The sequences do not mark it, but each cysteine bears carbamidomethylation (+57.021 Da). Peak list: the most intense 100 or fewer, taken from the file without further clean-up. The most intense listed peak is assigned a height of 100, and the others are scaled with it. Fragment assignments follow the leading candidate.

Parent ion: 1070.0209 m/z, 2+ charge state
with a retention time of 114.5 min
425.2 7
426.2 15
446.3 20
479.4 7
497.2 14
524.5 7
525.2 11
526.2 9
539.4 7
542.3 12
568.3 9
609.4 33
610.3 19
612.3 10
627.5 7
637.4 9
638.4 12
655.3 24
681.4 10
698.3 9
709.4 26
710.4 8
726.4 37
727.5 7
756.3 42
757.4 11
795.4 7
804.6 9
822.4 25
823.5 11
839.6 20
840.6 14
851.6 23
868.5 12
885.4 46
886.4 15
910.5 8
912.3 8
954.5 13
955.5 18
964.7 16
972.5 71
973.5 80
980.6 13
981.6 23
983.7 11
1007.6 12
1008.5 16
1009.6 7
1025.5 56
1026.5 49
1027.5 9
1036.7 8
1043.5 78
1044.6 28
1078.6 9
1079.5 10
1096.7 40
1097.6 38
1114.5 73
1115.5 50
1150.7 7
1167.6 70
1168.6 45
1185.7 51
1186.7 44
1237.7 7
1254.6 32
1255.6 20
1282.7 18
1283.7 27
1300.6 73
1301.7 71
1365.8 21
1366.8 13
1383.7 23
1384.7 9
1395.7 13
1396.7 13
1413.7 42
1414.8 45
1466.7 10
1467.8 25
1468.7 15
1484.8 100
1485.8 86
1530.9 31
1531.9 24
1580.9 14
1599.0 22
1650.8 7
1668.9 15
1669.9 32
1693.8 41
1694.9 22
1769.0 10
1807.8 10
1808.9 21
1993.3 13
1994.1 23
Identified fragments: 446.3 = y4; 609.4 = y5 +Y; 756.3 = y6 +F; 885.4 = y7 +E; 972.5 = y8 +S; 1043.5 = y9 +A; 1114.5 = y10 +A; 1185.7 = y11 +A; 1300.6 = y12 +D; 1413.7 = y13 +I; 1484.8 = y14 +A; 1668.9 = y16 +AI; 542.3 = b6; 655.3 = b7 +I; 726.4 = b8 +A; 839.6 = b9 +I; 1096.7 = b12 +DAA; 1167.6 = b13 +A; 1254.6 = b14 +S; 1383.7 = b15 +E; 1530.9 = b16 +F; 1693.8 = b17 +Y; 1807.8 = b18 +N; 868.5 = y7-NH3; 955.5 = y8-NH3; 1395.7 = y13-H2O; 1396.7 = y13-NH3; 1466.7 = y14-H2O; 1650.8 = y16-H2O; 525.2 = b6-NH3; 637.4 = b7-H2O; 638.4 = b7-NH3; 709.4 = b8-NH3; 822.4 = b9-NH3; 1007.6 = b11-H2O; 1008.5 = b11-NH3; 1078.6 = b12-H2O; 1150.7 = b13-NH3; 1237.7 = b14-NH3; 1365.8 = b15-H2O; 627.5 = a7; 954.5 = b10 or y8-H2O; 1025.5 = b11 or y9-H2O; 710.4 = b8-NH3 M+1; 727.5 = b8 M+1; 757.4 = y6 M+1; 823.5 = b9-NH3 M+1; 840.6 = b9 M+1; 886.4 = y7 M+1; 1009.6 = b11-NH3 M+1; 1044.6 = y9 M+1; 1115.5 = y10 M+1; 1168.6 = b13 M+1; 1186.7 = y11 M+1; 1255.6 = b14 M+1; 1301.7 = y12 M+1; 1366.8 = b15-H2O M+1; 1384.7 = b15 M+1; 1414.8 = y13 M+1; 1485.8 = y14 M+1; 1531.9 = b16 M+1; 1694.9 = b17 M+1
Sequences that fit: {"GENAVAIAIDAAASEFYNGQK": "firm, 99%"}
Formula: C93H143N25O33
Mass error: -0.4 ppm
Share of listed intensity explained: 74%
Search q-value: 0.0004
Source protein: Enolase (eno, Q601S2)
Protein positions: 241-261
Protein's organism: Mesomycoplasma hyopneumoniae
Precursor neutral mass: 2138.027 Da
Order not shown by the fragments: G1-V5, G19-K21

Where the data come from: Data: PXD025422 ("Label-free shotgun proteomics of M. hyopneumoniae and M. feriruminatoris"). Species listed for the study: Mesomycoplasma hyopneumoniae 232 and Mycoplasma feriruminatoris. The protease used was trypsin. Acquisition: CID on LTQ Orbitrap Velos. The fragment scans are low resolution (about ±0.5 m/z).